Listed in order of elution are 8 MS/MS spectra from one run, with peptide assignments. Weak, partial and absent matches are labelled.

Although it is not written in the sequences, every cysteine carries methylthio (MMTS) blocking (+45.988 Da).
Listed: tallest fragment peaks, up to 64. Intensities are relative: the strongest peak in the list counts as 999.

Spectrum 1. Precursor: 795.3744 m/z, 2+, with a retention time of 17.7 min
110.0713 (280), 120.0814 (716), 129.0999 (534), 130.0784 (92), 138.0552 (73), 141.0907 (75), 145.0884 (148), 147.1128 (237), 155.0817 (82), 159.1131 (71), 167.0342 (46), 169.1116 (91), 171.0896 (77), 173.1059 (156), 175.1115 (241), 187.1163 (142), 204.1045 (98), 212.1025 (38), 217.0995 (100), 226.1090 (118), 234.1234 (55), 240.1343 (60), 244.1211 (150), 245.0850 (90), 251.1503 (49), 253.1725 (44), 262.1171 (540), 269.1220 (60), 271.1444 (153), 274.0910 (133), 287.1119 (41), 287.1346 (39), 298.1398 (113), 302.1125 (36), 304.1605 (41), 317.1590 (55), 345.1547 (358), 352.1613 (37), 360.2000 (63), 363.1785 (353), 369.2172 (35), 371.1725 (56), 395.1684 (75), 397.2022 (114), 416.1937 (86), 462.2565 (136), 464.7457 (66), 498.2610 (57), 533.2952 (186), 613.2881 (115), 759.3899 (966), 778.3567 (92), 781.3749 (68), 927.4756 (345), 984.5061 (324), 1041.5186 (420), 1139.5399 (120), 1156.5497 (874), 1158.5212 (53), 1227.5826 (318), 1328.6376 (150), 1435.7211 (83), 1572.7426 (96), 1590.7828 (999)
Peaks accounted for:
m/z 120.0814: immonium F
m/z 147.1128: y1
m/z 155.0817: int(GP)
m/z 212.1025: int(GGP)
m/z 234.1234: a2
m/z 262.1171: b2
m/z 287.1346: int(NTA)
m/z 298.1398: int(APE)
m/z 345.1547: b3-H2O
m/z 416.1937: b4-H2O
m/z 462.2565: y4
m/z 533.2952: y5
m/z 613.2881: int(PEAVTD)
m/z 759.3899: y7
m/z 927.4756: y9
m/z 984.5061: y10
m/z 1041.5186: y11
m/z 1139.5399: y12-NH3
m/z 1156.5497: y12
m/z 1227.5826: b13
m/z 1328.6376: b14
Proposed sequence: FNTAN(deam)GGPAPEAVTDK
Assignment confidence: 99%
Modified residues: deamidation on N5
Error: -1.7 ppm
Matched intensity: 53%

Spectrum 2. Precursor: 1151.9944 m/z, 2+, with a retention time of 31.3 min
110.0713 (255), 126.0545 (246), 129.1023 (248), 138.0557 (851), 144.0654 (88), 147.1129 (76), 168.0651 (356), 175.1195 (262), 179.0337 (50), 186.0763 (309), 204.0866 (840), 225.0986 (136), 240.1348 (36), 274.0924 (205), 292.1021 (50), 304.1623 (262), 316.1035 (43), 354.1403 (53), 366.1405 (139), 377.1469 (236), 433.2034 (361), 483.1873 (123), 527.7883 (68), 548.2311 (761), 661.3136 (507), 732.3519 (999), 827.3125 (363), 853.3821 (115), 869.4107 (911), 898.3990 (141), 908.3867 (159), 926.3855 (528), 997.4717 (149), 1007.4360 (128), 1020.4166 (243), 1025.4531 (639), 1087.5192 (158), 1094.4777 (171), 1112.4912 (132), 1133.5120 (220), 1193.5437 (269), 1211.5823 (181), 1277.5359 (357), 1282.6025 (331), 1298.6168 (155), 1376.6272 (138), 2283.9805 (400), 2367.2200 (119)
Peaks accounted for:
m/z 110.0713: immonium H
m/z 175.1195: y1
m/z 225.0986: b2
m/z 304.1623: y2
m/z 354.1403: b3
m/z 433.2034: y3
m/z 483.1873: b4
m/z 548.2311: y4
m/z 661.3136: y5
m/z 732.3519: y6
m/z 827.3125: b7
m/z 869.4107: y7
m/z 926.3855: b8
m/z 1007.4360: b9-H2O
m/z 1025.4531: b9
m/z 1094.4777: b10-H2O
m/z 1112.4912: b10
m/z 1193.5437: b11-H2O
m/z 1282.6025: b12
Proposed sequence: HSEETNEVVSVACHALDEER selected as M+3
Assignment confidence: 99%
Modified residues: only the fixed ones
Matched intensity: 53%

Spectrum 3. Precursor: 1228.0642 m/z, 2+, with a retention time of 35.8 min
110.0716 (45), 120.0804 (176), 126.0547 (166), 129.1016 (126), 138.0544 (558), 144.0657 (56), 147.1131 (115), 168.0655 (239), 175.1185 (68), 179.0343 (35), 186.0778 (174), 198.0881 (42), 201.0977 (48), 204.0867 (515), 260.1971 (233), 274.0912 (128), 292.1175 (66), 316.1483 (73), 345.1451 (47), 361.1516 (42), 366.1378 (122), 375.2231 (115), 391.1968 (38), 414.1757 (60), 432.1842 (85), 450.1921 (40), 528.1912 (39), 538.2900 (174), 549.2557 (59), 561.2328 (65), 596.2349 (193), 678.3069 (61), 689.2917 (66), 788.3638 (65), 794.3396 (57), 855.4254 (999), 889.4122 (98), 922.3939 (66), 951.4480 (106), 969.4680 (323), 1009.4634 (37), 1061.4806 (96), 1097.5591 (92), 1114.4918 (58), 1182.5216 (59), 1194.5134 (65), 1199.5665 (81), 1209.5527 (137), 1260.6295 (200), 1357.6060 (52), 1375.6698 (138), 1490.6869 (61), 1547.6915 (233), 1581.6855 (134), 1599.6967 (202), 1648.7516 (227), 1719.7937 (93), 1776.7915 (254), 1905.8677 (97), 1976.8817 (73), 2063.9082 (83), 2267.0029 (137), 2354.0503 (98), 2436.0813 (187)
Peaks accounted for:
m/z 120.0804: immonium F
m/z 129.1016: y1-H2O
m/z 147.1131: y1
m/z 260.1971: y2
m/z 375.2231: y3
m/z 391.1968: b4
m/z 538.2900: y4
m/z 596.2349: int(PGYYD)
m/z 678.3069: b7
m/z 788.3638: b9-H2O
m/z 855.4254: y7
m/z 889.4122: b10-H2O
m/z 951.4480: y8-H2O
m/z 969.4680: y8
m/z 1097.5591: y9
m/z 1194.5134: b13
m/z 1260.6295: y10
m/z 1375.6698: y11
m/z 1490.6869: y12
m/z 1547.6915: y13
m/z 1581.6855: b16-H2O
m/z 1599.6967: b16
m/z 1648.7516: y14
m/z 1719.7937: y15
m/z 1776.7915: y16
m/z 1905.8677: y17
m/z 1976.8817: y18
m/z 2063.9082: y19
Proposed sequence: VSFGSAEGATGDDYKNPGYYDIK selected as M+1
Assignment confidence: 99%
Modified residues: none
Matched intensity: 55%

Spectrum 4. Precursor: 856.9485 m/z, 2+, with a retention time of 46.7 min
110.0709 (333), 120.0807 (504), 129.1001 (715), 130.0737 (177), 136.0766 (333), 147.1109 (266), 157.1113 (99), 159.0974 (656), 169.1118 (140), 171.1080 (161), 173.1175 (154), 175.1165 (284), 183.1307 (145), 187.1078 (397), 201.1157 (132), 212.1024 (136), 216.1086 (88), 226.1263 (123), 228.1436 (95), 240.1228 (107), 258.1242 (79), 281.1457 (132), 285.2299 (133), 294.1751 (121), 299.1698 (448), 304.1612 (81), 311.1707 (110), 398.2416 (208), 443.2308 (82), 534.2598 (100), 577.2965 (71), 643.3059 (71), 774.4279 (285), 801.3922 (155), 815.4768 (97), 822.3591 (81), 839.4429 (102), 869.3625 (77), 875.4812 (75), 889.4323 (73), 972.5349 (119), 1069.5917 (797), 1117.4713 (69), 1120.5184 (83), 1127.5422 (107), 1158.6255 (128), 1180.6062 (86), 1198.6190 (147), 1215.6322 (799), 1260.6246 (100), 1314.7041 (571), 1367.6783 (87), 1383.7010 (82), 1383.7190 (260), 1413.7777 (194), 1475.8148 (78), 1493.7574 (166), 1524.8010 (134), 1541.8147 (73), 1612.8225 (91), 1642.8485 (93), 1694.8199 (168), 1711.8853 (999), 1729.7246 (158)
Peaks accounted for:
m/z 110.0709: immonium H
m/z 120.0807: immonium F
m/z 147.1109: y1
m/z 311.1707: b3-H2O
m/z 643.3059: b6
m/z 875.4812: y7
m/z 972.5349: y8
m/z 1069.5917: y9
m/z 1180.6062: y10-H2O
m/z 1198.6190: y10
m/z 1383.7010: y12
m/z 1493.7574: y13-H2O
m/z 1612.8225: y14
m/z 1711.8853: precursor
Proposed sequence: VTQGQEPPHLMSLFK selected as M+1
Assignment confidence: 99%
Modified residues: none
Matched intensity: 29%

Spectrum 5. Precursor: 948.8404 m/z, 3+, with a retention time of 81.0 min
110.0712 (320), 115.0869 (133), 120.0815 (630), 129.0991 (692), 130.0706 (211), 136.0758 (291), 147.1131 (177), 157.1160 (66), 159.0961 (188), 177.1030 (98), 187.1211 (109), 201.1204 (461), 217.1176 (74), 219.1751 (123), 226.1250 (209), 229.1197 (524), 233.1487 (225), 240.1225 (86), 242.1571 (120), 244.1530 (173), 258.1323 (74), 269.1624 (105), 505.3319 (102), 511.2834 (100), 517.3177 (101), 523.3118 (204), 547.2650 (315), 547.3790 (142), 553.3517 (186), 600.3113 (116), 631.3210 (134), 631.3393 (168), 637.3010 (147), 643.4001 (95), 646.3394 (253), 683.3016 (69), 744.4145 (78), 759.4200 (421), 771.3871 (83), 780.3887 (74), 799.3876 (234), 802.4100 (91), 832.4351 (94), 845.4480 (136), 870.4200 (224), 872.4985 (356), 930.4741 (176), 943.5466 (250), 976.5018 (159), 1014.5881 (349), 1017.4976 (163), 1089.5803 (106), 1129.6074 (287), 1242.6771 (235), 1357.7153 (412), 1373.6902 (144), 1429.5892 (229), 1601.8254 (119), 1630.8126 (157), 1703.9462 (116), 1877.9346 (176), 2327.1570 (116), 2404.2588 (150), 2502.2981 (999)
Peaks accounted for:
m/z 120.0815: immonium F
m/z 201.1204: a2
m/z 229.1197: b2
m/z 547.2650: y5
m/z 646.3394: y6
m/z 759.4200: y7
m/z 872.4985: y8
m/z 943.5466: y9
m/z 1014.5881: y10
m/z 1129.6074: y11
m/z 1242.6771: y12
m/z 1357.7153: y13
m/z 1601.8254: b14
m/z 1703.9462: y16
m/z 2502.2981: y23
Proposed sequence: EVIPTDKEEVAFKDLDAAILVGSMPR selected as M+1
Assignment confidence: 90%
Modified residues: none
Matched intensity: 43%

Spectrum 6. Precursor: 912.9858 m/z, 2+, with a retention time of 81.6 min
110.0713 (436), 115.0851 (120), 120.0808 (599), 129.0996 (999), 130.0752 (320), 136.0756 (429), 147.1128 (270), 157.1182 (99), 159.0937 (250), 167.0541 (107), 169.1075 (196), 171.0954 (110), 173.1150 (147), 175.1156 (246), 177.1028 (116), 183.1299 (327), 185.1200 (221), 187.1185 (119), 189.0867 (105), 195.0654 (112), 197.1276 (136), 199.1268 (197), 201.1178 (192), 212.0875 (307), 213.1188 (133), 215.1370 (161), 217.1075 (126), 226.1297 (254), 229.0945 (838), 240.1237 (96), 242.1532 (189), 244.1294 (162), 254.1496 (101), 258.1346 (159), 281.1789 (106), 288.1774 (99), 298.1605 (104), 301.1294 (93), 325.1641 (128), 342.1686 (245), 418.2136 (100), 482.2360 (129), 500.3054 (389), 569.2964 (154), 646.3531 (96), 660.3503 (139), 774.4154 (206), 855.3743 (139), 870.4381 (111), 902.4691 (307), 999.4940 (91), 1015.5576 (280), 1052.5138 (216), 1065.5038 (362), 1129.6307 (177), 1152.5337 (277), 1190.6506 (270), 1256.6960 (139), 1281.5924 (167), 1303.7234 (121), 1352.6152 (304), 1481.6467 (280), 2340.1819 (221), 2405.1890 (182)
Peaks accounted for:
m/z 120.0808: immonium F
m/z 147.1128: y1
m/z 189.0867: b2
m/z 660.3503: y6
m/z 1190.6506: y11
m/z 1303.7234: y12
Proposed sequence: STGQFLGQFVVLEVDGK selected as M+1
Assignment confidence: 45%

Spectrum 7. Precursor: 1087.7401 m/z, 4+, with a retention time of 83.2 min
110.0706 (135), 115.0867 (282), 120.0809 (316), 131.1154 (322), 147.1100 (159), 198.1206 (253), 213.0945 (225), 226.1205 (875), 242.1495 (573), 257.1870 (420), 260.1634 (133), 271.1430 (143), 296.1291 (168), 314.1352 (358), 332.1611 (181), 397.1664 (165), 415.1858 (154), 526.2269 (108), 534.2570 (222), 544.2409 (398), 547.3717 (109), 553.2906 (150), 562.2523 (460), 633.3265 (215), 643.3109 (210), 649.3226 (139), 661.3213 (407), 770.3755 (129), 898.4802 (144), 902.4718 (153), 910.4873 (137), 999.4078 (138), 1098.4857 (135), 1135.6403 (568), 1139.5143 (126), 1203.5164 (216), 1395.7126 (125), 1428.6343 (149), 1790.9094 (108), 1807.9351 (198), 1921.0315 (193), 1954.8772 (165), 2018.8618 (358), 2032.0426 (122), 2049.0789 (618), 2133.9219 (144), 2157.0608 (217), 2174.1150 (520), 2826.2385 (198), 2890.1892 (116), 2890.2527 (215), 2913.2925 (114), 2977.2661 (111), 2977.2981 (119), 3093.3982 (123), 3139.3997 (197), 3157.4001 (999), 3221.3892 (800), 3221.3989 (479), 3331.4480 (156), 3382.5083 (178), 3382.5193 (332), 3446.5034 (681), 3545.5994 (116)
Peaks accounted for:
m/z 110.0706: immonium H
m/z 120.0809: immonium F
m/z 147.1100: y1
m/z 242.1495: b2
m/z 314.1352: int(PDT)
m/z 332.1611: int(PFS)
m/z 415.1858: int(PDTT)
m/z 544.2409: int(PFSPD)
m/z 562.2523: int(PDTTF)
m/z 661.3213: int(PDTTFV)
m/z 902.4718: b8
m/z 910.4873: y8
m/z 1135.6403: y10
m/z 1395.7126: y12
m/z 1954.8772: y17-CH4SO
m/z 2018.8618: y17
m/z 2133.9219: y18
m/z 2826.2385: y24-CH4SO
m/z 2890.1892: y24
m/z 2977.2661: y25
m/z 3221.3892: y27
m/z 3331.4480: y28-H2O
m/z 3382.5083: y29-CH4SO
m/z 3446.5034: y29
m/z 3545.5994: y30
Proposed sequence: IQPDTTFVPQPFSPDM(ox)FHLDPDM(ox)CDMEPKELFATTTK
Assignment confidence: 25%

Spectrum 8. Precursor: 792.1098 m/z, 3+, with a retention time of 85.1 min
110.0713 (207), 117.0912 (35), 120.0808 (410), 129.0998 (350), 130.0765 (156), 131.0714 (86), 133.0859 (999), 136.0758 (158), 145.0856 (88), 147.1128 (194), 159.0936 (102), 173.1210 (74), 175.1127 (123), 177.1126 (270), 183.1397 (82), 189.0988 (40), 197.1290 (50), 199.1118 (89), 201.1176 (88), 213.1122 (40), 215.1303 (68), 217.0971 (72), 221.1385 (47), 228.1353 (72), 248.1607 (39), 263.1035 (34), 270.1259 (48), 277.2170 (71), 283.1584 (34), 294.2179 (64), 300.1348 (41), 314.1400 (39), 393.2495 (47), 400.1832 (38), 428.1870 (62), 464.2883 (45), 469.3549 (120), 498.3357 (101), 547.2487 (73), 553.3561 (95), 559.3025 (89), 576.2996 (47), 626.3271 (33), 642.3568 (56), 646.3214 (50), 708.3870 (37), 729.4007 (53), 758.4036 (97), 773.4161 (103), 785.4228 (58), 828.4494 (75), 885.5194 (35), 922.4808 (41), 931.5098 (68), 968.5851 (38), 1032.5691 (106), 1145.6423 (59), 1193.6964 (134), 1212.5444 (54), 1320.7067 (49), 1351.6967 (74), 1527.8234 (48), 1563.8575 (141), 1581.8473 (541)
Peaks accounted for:
m/z 147.1128: y1
m/z 248.1607: y2
m/z 708.3870: y13-NH3(2+)
m/z 828.4494: b9
m/z 931.5098: y8
m/z 1032.5691: y9
m/z 1145.6423: y10
Proposed sequence: AISESGVAILSSLITSNQQIITK selected as M+1
Assignment confidence: 55%

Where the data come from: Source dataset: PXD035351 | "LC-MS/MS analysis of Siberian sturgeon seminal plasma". Sample source (organism): Acipenser baerii. Sample conditions: material: seminal plasma; treatment: LH-RH injection. The peptides result from digestion with trypsin. The measurements were made on Orbitrap Exploris 480.